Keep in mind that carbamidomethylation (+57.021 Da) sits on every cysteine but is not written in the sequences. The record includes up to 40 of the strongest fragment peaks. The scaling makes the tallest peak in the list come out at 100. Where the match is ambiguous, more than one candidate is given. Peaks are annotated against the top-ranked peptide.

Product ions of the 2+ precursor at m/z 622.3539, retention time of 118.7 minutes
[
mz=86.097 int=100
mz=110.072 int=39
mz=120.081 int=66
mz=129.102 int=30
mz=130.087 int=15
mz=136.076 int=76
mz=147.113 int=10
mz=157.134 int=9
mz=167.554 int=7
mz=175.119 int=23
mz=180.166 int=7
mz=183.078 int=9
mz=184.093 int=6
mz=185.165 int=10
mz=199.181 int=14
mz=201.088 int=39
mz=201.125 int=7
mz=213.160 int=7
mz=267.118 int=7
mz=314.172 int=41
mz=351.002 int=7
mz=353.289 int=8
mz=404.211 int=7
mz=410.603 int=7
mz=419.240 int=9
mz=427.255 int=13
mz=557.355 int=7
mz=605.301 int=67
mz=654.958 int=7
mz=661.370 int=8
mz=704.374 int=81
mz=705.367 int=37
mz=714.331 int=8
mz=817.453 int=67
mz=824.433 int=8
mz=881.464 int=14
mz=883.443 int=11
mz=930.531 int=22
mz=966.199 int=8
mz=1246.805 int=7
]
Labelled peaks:
y(1) +R 175.119
y(7) 605.301
y(8) +V 704.374
y(9) +I 817.453
y(10) +L 930.531
b(2) +EA 201.088
b(3) +L 314.172
b(4) +L 427.255
b(2)-H2O 183.078
internal-IV-CO 185.165
internal-IV 213.160
imm L/I 86.097
Rank 1: EALLIVSASGGAR - 0.99
Mass error: +0.0 ppm | Matched intensity: 52% | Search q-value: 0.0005 | Protein: Acetyl-coenzyme A carboxylase carboxyl transferase subunit beta (accD, A0ABD6QZ37) | Protein positions: 158-170 | Species: Helicobacter pylori

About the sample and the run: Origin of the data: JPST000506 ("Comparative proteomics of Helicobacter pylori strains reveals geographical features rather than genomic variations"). Recorded for this sample: organism: Helicobacter pylori. Proteolysis was carried out with trypsin.